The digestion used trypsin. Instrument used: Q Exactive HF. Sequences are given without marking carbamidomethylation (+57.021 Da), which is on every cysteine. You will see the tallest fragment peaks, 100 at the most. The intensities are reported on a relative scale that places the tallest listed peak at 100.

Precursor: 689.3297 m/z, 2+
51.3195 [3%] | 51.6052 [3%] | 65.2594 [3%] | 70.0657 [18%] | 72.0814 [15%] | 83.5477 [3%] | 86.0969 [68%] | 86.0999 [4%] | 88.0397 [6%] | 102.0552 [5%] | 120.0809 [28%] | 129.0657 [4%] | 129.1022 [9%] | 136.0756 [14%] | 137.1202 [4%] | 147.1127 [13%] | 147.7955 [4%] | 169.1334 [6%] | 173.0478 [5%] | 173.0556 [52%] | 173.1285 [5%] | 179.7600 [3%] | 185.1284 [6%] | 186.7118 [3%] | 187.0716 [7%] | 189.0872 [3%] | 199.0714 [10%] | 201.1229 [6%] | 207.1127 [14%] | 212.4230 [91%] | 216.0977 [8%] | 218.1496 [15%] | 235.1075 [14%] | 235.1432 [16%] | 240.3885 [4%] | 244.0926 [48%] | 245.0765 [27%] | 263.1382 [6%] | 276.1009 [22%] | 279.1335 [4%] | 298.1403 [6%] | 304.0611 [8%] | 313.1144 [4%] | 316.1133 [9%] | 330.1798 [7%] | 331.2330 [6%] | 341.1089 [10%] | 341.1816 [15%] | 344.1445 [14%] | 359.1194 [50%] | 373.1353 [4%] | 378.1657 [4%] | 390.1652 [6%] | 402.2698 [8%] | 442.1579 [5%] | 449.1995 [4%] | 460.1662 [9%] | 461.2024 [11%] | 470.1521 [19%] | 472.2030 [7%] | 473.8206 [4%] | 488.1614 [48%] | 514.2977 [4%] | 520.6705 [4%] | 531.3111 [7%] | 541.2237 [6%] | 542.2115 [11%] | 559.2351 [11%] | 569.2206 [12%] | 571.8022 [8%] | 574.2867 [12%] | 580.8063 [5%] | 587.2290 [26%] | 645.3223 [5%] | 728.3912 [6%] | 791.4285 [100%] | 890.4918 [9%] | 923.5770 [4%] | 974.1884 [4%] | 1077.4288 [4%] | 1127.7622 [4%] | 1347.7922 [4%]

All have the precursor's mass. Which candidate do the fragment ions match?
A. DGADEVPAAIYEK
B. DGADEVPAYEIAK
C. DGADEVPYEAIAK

Candidate C. The matched b and y ions number 8 for A, 10 for B and 12 for C.

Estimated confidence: 0.99
Identified fragments: Imm-P (70.0657), Imm-V (72.0814), Imm-L/I (86.0969), a1 (88.0397), Imm-E (102.0552), int GA (129.0657), y1-H2O (129.1022), Imm-Y (136.0756), y1 (147.1127), b2 (173.0556), int AI (185.1284), int AD (187.0716), y2-NH3 (201.1229), a3 (216.0977), y2 (218.1496), b3 (244.0926), int DE (245.0765), int ADE (316.1133), y3 (331.2330), b4-H2O (341.1089), int DEV (344.1445), b4 (359.1194), int GADE (373.1353), int PYE (390.1652), y4 (402.2698), a5 (460.1662), int PYEA (461.2024), b5-H2O (470.1521), b5 (488.1614), y5 (531.3111), a6 (559.2351), b6-H2O (569.2206), int PYEAI (574.2867), b6 (587.2290), int PYEAIA (645.3223), y7 (791.4285), y8 (890.4918)